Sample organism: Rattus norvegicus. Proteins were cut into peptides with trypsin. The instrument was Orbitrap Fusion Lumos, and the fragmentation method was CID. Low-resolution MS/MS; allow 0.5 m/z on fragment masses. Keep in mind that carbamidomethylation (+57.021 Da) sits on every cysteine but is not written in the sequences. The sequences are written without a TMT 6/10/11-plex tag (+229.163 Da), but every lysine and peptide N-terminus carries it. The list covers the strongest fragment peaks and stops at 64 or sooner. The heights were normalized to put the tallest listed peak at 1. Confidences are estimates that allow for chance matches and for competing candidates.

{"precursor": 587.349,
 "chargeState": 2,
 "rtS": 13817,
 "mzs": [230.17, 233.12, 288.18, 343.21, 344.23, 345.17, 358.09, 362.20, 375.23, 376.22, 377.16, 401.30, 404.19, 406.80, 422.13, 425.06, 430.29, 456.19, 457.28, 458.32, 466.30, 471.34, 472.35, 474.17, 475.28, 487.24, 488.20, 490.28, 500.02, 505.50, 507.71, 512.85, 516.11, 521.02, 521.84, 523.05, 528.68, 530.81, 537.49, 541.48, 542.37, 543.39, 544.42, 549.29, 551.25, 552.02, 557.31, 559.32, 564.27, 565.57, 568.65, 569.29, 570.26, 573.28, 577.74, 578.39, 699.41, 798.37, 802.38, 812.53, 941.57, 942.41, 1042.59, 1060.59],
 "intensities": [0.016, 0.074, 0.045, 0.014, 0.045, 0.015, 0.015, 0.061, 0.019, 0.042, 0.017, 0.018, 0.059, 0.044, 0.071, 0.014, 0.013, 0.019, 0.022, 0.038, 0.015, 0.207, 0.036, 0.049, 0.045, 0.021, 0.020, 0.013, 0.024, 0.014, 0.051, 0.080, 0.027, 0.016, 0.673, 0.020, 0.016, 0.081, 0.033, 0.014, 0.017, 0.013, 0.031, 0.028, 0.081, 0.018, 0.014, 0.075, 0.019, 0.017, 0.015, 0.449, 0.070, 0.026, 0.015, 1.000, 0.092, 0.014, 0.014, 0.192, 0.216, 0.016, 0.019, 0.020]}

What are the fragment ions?
233.12 y2 | 362.20 y3 | 471.34 b2 | 699.41 b4 | 812.53 b5 | 941.57 b6 | 344.23 y3-H2O | 457.28 y4-H2O | 578.39 parent-H2O++ | 472.35 b2 M+1 | 942.41 b6 M+1

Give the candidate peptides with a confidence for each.
1) LQEVIETL, 99%

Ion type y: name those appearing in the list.
y2 and y3.

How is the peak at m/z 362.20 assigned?
m/z 362.20: y3, the last 3 residues (ETL), charge 1+.

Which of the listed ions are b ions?
b2, b4, b5 and b6.

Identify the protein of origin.
26S proteasome non-ATPase regulatory subunit 12 (Psmd12, Q5XIC6), residues 40 to 47 (shared; other genes: 1).